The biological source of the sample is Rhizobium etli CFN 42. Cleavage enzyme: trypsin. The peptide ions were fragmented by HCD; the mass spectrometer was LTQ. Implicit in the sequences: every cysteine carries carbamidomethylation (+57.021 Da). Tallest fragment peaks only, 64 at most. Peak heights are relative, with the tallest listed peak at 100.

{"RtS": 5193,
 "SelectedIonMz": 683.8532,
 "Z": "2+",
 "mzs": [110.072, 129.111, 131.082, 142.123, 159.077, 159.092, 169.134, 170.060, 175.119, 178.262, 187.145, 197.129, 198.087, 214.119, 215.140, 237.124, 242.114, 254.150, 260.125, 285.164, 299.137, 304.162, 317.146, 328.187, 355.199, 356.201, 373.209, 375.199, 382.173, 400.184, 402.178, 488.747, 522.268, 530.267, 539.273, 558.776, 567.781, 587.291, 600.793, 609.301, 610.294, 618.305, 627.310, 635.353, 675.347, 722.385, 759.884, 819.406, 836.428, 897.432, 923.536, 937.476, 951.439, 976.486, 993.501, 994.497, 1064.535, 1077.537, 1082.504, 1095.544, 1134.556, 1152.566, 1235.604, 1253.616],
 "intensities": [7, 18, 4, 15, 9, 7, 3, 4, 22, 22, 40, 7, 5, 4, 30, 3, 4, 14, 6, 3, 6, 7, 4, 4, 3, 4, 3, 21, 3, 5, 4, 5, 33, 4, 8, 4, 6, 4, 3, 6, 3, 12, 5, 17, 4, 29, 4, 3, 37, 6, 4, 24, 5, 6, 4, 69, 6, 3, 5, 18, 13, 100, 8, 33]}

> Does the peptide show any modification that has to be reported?
None.

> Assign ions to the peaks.
175.119,y1
304.162,y2
375.199,y3
522.268,y4
635.353,y5
722.385,y6
836.428,y7
937.476,y8
994.497,y9
1095.544,y10
1152.566,y11
1253.616,y12
627.310,y12 2+
215.140,b2
373.209,b4
819.406,y7-NH3
976.486,y9-H2O
488.747,y9-H2O 2+
1077.537,y10-H2O
539.273,y10-H2O 2+
1134.556,y11-H2O
567.781,y11-H2O 2+
1235.604,y12-H2O
618.305,y12-H2O 2+
197.129,b2-H2O
254.150,b3-H2O
355.199,b4-H2O
187.145,a2
131.082,int TG-CO
159.077,int TG
242.114,int TGT-H2O
260.125,int TGT
317.146,int TGTG

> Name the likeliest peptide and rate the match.
ITGTGTNSLFAER 0.99

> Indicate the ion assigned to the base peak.
m/z 1152.566 is assigned as y11, that is, the last 11 residues (GTGTNSLFAER), charge 1+.